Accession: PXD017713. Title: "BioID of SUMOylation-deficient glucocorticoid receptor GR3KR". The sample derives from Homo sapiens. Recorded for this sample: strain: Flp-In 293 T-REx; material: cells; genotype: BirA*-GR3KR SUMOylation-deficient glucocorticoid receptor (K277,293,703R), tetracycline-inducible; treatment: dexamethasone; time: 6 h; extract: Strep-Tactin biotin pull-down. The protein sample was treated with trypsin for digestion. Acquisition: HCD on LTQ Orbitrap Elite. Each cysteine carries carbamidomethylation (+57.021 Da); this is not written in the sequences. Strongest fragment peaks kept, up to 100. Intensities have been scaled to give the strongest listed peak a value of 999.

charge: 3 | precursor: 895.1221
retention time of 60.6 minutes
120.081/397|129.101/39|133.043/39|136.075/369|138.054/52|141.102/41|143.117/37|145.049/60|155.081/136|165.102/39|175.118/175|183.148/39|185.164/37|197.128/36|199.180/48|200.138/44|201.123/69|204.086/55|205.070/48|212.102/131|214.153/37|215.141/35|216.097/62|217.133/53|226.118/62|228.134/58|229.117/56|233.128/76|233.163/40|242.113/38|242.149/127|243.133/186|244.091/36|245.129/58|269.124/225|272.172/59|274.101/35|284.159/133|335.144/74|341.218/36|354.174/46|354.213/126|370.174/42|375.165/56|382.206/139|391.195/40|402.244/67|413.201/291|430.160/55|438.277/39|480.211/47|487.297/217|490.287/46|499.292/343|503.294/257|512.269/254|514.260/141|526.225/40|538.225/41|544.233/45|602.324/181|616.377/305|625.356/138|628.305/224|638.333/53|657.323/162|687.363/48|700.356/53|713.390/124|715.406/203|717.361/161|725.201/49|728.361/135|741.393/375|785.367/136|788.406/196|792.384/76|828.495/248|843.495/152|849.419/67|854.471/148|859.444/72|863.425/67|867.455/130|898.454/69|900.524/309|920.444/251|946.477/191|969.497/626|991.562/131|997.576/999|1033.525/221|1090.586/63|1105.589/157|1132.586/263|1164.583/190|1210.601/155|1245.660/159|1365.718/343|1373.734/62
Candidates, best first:
1) ELIQDADIIFCPYNYLLDAQIR (98%)
Modifications: only the fixed ones; Elemental formula: C122H187N29O37S; Monoisotopic mass: 2682.3363 Da; Error: +3.0 ppm; Backbone bonds with an ion: 12 of 21; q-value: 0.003; Source protein: Fanconi anemia group J protein (BRIP1, Q9BX63); Residues: 357-378; Order not shown by the fragments: E1-L2, Q4-D7, I9-C11, P12-Y13, A19-I21
Peaks accounted for: imm F 120.08, imm C(cam) 133.04, imm Y 136.08, y1 175.12, a2 215.14, b2 243.13, internal PYN 375.17, internal NYL 391.20, y4 487.30, internal PYNY 538.23, y5 602.32, y6 715.41, b7 785.37, y7 828.50, b8 898.45, y8 991.56, y9 1105.59, y19²⁺ 1164.58, y11 1365.72